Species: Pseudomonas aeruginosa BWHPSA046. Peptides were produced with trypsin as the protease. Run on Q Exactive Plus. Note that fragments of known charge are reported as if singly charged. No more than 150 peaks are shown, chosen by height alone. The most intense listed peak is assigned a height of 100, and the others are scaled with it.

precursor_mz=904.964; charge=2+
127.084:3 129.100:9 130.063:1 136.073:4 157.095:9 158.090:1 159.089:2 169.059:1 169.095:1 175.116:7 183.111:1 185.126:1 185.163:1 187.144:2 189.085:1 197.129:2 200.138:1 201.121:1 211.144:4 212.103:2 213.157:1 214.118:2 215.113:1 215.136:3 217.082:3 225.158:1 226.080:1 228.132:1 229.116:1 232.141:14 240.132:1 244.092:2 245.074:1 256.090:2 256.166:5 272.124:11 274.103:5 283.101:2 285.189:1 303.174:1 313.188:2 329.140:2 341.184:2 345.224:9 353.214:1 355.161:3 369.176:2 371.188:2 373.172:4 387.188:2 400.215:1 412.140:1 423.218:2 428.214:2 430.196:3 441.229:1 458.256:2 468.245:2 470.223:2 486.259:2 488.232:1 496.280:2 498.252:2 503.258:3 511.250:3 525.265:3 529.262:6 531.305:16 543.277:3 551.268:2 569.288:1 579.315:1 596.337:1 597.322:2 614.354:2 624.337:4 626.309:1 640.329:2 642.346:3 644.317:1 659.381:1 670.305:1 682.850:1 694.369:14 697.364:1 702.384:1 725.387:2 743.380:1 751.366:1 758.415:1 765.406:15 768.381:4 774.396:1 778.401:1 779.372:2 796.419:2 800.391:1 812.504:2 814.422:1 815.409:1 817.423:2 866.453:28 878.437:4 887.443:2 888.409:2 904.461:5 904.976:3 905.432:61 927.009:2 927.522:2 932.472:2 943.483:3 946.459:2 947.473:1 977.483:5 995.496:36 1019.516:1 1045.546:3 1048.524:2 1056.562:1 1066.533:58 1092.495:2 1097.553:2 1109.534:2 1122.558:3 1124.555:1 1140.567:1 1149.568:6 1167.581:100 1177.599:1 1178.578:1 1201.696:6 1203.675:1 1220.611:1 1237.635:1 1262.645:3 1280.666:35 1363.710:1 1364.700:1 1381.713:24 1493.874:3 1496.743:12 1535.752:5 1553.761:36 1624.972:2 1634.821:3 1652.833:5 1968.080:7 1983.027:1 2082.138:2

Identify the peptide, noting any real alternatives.
GVVGDTLTAETAYWIGR
Assignment confidence: 0.99
Next best: none

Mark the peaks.
175.116 -> y1+ +R, 232.141 -> y2+ +G, 345.224 -> y3+ +I, 531.305 -> y4+ +W, 694.369 -> y5+ +Y, 765.406 -> y6+ +A, 866.453 -> y7+ +T, 995.496 -> y8+ +E, 498.252 -> y8++, 1066.533 -> y9+ +A, 1167.581 -> y10+ +T, 1280.666 -> y11+ +L, 1381.713 -> y12+ +T, 1496.743 -> y13+ +D, 1553.761 -> y14+ +G, 1652.833 -> y15+ +V, 157.095 -> b2+ +GV, 256.166 -> b3+ +V, 313.188 -> b4+ +G, 428.214 -> b5+ +D, 529.262 -> b6+ +T, 642.346 -> b7+ +L, 943.483 -> b10+ +TAE, 1634.821 -> b16+, 158.090 -> y1-NH3+, 215.113 -> y2-NH3+, 977.483 -> y8-H2O+, 1048.524 -> y9-H2O+, 1149.568 -> y10-H2O+, 1262.645 -> y11-H2O+, 1363.710 -> y12-H2O+, 682.850 -> y12-NH3++, 1535.752 -> y14-H2O+, 768.381 -> y14-H2O++, 511.250 -> b6-H2O+, 624.337 -> b7-H2O+, 725.387 -> b8-H2O+, 796.419 -> b9-H2O+, 1097.553 -> b12-H2O+, 129.100 -> a2+, 614.354 -> a7+, 217.082 -> int. DT, 272.124 -> int. VGD, 274.103 -> int. GDT, 373.172 -> int. VGDT, 387.188 -> int. GDTL, 136.073 -> imm Y, 159.089 -> imm W